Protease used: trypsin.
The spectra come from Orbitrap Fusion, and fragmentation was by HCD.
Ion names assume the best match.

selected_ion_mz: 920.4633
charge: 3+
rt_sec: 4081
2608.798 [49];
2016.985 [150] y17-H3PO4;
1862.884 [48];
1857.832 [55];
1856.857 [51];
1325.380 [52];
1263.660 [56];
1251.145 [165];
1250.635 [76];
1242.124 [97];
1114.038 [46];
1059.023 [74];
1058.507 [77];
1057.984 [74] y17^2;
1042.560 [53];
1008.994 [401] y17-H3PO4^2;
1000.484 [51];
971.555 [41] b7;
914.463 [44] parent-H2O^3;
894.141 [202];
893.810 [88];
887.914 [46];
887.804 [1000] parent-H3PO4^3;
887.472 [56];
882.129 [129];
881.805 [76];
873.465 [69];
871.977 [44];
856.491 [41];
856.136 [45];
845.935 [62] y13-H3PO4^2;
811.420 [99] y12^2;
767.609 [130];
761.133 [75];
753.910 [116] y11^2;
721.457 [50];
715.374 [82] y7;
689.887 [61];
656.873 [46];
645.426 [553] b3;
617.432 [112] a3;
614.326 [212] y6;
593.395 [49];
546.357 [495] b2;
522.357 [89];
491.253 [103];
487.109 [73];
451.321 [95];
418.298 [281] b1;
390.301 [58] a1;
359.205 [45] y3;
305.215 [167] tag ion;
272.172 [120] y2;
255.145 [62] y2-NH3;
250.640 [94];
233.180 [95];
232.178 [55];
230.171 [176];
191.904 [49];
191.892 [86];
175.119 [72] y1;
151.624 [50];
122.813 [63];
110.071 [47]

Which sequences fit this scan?
(tmtpro)-LQVPGGDS(ph)DEETK(tmtpro)TPSASPR [98%]

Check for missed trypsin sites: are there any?
n = 1; after K13.

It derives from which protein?
Obscurin (Obscn, A2AAJ9), residues 6505 to 6524.

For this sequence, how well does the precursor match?
Theoretical m/z = 920.4630, thus error = +0.3 ppm.